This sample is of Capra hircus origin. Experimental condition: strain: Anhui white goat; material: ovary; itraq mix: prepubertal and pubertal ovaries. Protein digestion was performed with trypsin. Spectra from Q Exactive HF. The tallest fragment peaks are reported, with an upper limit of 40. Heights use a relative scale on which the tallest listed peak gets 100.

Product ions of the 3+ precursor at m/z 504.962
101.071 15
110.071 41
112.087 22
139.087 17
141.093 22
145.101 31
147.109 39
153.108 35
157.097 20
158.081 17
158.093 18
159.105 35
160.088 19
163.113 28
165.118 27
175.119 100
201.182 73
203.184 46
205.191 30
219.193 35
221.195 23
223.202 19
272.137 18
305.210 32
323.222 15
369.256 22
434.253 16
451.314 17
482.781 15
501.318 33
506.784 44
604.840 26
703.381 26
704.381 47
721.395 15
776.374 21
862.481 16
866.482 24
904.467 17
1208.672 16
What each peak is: 175.119 -> y1, 506.784 -> b3++, 501.318 -> y4, 369.256 -> b1++, 112.087 -> imm. R-NH3, 776.374 -> y6, 158.093 -> y1-NH3, 272.137 -> y2-NH3
Candidate sequences:
* (itraq8)-K(itraq8)C(cam)DVLNR, probability 0.80
Precursor neutral mass: 1511.864 Da